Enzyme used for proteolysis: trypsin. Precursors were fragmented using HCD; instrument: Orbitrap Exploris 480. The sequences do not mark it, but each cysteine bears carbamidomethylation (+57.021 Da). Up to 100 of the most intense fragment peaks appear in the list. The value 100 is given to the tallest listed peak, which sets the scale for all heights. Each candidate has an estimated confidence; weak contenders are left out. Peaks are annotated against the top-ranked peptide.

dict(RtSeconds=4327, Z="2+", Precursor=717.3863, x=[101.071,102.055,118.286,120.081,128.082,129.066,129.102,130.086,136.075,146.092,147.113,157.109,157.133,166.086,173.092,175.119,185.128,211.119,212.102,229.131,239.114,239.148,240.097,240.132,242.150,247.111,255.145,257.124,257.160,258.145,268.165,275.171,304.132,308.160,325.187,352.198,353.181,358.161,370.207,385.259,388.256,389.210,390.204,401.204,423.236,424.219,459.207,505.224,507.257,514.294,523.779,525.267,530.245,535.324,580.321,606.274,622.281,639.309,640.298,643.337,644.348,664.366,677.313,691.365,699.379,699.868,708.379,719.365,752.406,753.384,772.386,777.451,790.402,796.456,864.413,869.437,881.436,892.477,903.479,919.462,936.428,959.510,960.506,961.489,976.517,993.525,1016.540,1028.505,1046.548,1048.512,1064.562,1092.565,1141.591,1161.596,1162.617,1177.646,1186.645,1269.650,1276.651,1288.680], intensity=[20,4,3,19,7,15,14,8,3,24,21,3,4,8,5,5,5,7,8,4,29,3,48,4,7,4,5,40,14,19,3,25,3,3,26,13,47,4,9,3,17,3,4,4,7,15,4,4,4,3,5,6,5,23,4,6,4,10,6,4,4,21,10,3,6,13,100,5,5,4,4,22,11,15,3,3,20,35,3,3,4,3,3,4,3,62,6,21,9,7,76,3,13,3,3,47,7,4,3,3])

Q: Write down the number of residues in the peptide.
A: The peptide has 12 residues.

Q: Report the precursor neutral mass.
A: The value is 1432.758 Da, the product of (m/z − 1.00728) and 2.

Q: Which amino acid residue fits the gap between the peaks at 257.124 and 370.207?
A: Taking the difference yields 113.083, in agreement with leucine or isoleucine (L/I), residue mass 113.084.

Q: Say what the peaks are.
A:
101.071  a1
102.055  imm. E
120.081  imm. F
129.102  y1-H2O
130.086  y1-NH3
147.113  y1
157.133  int IA-CO
173.092  int AT
185.128  int IA
229.131  a2
239.114  b2-H2O
240.097  b2-NH3
242.150  int QI
257.124  b2
257.160  y2-H2O
258.145  y2-NH3
275.171  y2
352.198  b3-H2O
353.181  b3-NH3
358.161  int DIE
370.207  b3
388.256  y3
390.204  int IEF
401.204  int IATD
423.236  b4-H2O
424.219  b4-NH3
459.207  int TDIE
523.779  y9-H2O²⁺
525.267  b5-NH3
535.324  y4
580.321  y10-H2O²⁺
639.309  b6-H2O
640.298  b6-NH3
644.348  y11-H2O²⁺
664.366  y5
708.379  prec-H2O²⁺
753.384  b7-NH3
777.451  y6
881.436  b8-H2O
892.477  y7
993.525  y8
1028.505  b9-H2O
1046.548  y9-H2O
1064.562  y9
1141.591  b10-H2O
1177.646  y10
1269.650  b11-H2O
1288.680  y11-NH3

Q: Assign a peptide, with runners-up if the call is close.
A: QQIATDIEFIQK
P(correct): 0.99
Could also be: none

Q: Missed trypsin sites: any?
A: The peptide contains none.